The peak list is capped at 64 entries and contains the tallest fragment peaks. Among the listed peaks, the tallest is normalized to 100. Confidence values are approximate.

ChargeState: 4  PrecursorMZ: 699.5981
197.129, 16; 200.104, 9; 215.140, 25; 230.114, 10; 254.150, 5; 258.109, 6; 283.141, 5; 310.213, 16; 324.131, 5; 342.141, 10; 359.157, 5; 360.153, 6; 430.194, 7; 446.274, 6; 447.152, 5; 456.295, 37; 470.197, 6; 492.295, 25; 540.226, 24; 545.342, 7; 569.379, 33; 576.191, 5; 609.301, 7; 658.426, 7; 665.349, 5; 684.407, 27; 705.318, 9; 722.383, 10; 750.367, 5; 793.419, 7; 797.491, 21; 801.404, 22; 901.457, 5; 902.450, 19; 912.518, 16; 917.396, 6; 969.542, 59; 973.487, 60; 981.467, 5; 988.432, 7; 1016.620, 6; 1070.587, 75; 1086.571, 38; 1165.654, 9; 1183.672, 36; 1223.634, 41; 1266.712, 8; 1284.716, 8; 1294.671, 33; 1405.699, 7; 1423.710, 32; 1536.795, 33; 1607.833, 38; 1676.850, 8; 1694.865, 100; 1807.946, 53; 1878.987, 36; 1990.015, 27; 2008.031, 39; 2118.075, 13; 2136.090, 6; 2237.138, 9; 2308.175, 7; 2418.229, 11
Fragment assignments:
ion	m/z
y4	492.295
y7 +HGD	801.404
y8 +T	902.450
y9 +A	973.487
y10 +I	1086.571
y11 +H	1223.634
y12 +A	1294.671
y13 +E	1423.710
y14 +L	1536.795
y15 +A	1607.833
y16 +S	1694.865
y17 +L	1807.946
y18 +A	1878.987
y19 +E	2008.031
y20 +Q	2136.090
y21 +T	2237.138
y22 +A	2308.175
b5	360.153
b10	917.396
b11 +A	988.432
y13-H2O	1405.699
y16-H2O	1676.850
y19-H2O	1990.015
y20-H2O	2118.075
y23-H2O	2418.229
b5-H2O	342.141
b6-H2O	470.197
int AQ	200.104
int TQ	230.114
int QE	258.109
int TQE	359.157
int ATQE	430.194
Top candidate: GSGSAQATQEALSALEAHIATHGDGFLR
Assignment confidence: high
Elemental formula: C118H187N37O42; Calculated monoisotopic mass: 2794.3634 Da; Mass error: -0.0 ppm; Matched intensity: 59%; Protein match: Antitoxin (SRIMR7_13220, A0ABY3YYJ5); Residues: 49-76; Precursor neutral mass: 2794.363 Da; Residues the ladder does not order: G1-A5, H22-D24, G25-R28

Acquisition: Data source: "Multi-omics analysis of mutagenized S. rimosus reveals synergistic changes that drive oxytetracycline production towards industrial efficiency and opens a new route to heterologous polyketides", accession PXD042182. The biological material was derived from Streptomyces rimosus subsp. rimosus. The sample: material: cells. Digestion was done with trypsin. Acquisition was done on Q Exactive HF. Fragment peaks have been charge-reduced to 1+ wherever their charge could be determined.